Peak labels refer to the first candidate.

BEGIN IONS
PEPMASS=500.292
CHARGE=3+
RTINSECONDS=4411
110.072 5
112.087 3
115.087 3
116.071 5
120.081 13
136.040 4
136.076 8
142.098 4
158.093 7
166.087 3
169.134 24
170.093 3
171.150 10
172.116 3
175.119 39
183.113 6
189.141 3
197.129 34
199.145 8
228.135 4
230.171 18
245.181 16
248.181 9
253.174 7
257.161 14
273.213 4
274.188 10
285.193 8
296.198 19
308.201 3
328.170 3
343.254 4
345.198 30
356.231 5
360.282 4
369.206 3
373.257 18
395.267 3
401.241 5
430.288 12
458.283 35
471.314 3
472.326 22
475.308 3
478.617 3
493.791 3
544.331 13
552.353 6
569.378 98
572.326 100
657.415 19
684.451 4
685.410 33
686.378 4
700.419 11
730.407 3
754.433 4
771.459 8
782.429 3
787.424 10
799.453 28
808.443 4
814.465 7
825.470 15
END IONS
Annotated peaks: 175.119 -> y1; 274.188 -> y2; 373.257 -> y3; 472.326 -> y4; 569.378 -> y5; 285.193 -> y5++; 700.419 -> y6; 814.465 -> y7; 345.198 -> b1; 458.283 -> b2; 572.326 -> b3; 685.410 -> b4; 799.453 -> b5; 158.093 -> y1-NH3; 257.161 -> y2-NH3; 356.231 -> y3-NH3; 552.353 -> y5-NH3; 782.429 -> b5-NH3; 430.288 -> a2; 544.331 -> a3; 657.415 -> a4; 771.459 -> a5; 169.134 -> internal PV-CO; 171.150 -> internal VV-CO; 197.129 -> internal PV; 199.145 -> internal VV; 228.135 -> internal LN; 296.198 -> internal PVV; 328.170 -> internal MPV; 395.267 -> internal PVVV; 112.087 -> immonium R-NH3; 230.171 -> tag ion
Ranked matches:
1) [TMT6plex]-DLNLNMPVVVR | firm, 99%
Modifications: a TMT 6/10/11-plex tag on the N-terminus | Formula: C63[13C]4H116N17[15N]O18S | Share of listed intensity explained: 79% | Bond coverage: 10 of 10 | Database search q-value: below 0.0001 | Protein: Succinate--CoA ligase [ADP-forming] subunit beta, mitochondrial (ScsbetaA, Q95U38) | Residues the ladder does not order: none

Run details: Sample species: Drosophila melanogaster. Conditions of this sample: extract: iPOND streptavidin pull-down of EdU-labelled nascent chromatin; multiplexed conditions: EdU pulse and thymidine chase replicates. The protein sample was treated with trypsin for digestion. Peptide fragmentation: HCD.